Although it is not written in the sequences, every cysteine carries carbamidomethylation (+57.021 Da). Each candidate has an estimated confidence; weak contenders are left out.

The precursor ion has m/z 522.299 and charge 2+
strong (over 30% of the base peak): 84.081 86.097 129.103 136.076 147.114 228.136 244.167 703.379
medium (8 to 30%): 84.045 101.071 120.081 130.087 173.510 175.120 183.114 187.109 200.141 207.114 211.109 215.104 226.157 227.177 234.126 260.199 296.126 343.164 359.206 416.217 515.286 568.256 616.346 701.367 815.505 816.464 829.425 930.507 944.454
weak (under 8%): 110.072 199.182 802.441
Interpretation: INISNNLQK
Probability correct: 0.95
Could also be: none close
Theoretical neutral mass: 1042.5771 Da
Share of listed intensity explained: 51%
Neutral mass: 1042.583 Da
Fragment ions: 84.045 (immonium Q-NH3), 84.081 (immonium K-NH3), 86.097 (immonium L/I), 101.071 (immonium Q), 129.103 (y1-H2O), 130.087 (y1-NH3), 147.114 (y1), 200.141 (a2), 211.109 (b2-NH3), 228.136 (b2), 616.346 (y5), 703.379 (y6), 816.464 (y7), 930.507 (y8)

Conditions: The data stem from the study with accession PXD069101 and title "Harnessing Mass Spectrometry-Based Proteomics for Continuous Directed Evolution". Biological source: Saccharomyces cerevisiae. Recorded for this sample: method: nano C18 LC, Orbitrap Fusion DDA, label-free. Protease used: trypsin. Fragmentation was carried out by HCD.